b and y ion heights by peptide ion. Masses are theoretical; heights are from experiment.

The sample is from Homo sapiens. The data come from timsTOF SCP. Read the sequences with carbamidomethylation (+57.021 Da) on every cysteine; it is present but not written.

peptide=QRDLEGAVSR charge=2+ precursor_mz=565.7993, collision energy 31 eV
489.278,60.5 y5
513.278,100.0 b4
618.321,12.7 y6
699.342,60.5 b6
731.405,54.9 y7
770.379,76.1 b7
846.432,33.8 y8
869.448,29.6 b8

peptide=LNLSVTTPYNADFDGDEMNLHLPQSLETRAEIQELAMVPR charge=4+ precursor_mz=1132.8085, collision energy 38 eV
228.134,45.6 b2
341.218,100.0 b3
428.250,18.4 b4
502.281,10.7 y4
527.319,78.7 b5
593.318,39.8 y10++
628.366,49.5 b6
686.402,42.7 y6
729.414,62.2 b7
757.411,65.0 y13++
826.467,24.3 b8
943.503,63.1 y8
989.530,8.7 b9
1056.587,41.7 y9
1103.573,9.7 b10

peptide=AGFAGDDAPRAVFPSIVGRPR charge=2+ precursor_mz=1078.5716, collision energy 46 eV
272.172,69.7 y2
428.273,100.0 y3
485.294,66.7 y4
584.363,80.3 y5
634.247,74.2 b7
705.284,28.8 b8
1028.600,89.4 y9
1029.475,33.3 b11
1127.668,59.1 y10

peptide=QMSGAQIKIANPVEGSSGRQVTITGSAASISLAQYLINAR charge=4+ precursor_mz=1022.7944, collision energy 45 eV
360.199,7.5 y3
404.160,40.6 b4
473.283,100.0 y4
475.197,72.9 b5
586.367,46.6 y5
603.255,42.1 b6
749.430,37.6 y6
877.489,27.1 y7
948.526,32.3 y8
1061.610,27.1 y9
1070.052,15.8 b21++
1148.642,8.3 y10

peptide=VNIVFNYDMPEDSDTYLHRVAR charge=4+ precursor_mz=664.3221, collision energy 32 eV
214.119,36.5 b2
327.203,89.5 b3
426.271,27.0 b4
457.770,28.0 y7++
501.326,16.0 y4
508.293,56.5 y8++
565.807,12.0 y9++
573.340,22.0 b5
609.323,78.5 y10++
638.385,28.0 y5
666.836,44.5 y11++
687.382,29.5 b6
731.358,55.0 y12++
779.884,100.0 y13++
845.404,68.0 y14++
850.446,28.0 b7
902.918,19.5 y15++
965.473,10.0 b8
984.449,35.5 y16++
1041.471,46.0 y17++

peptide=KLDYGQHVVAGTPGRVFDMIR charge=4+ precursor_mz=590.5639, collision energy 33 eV
288.203,48.3 y2
341.173,30.6 y5++
357.213,41.5 b3
419.243,82.3 y3
421.711,31.3 b7++
471.246,68.0 b8++
520.277,32.6 b4
545.795,42.2 y9++
556.298,35.4 b10++
577.298,19.0 b5
584.809,65.3 b11++
624.830,41.5 y11++
660.348,100.0 y12++
681.339,56.4 y5
683.859,57.8 b13++
705.357,65.3 b6
709.882,40.8 y13++
759.417,31.3 y14++
780.407,6.1 y6
827.946,27.2 y15++
842.416,55.1 b7
920.486,61.9 y17++
1248.652,6.8 y11

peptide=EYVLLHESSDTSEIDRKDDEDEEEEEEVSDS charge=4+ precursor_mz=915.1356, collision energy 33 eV
293.113,28.6 b2
308.109,92.9 y3
392.182,91.4 b3
407.177,57.1 y4
536.220,60.0 y5
618.350,75.7 b5
755.409,100.0 b6
884.451,12.9 b7
1059.503,58.6 b18++

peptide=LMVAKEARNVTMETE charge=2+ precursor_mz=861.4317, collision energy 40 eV
245.132,65.3 b2
249.108,65.3 y2
344.200,79.6 b3
378.151,35.7 y3
415.237,31.6 b4
509.191,100.0 y4
543.332,49.0 b5
610.239,21.4 y5
672.375,31.6 b6
743.412,54.1 b7
823.350,71.4 y7
979.451,10.2 y8
1050.488,74.5 y9
1179.531,43.9 y10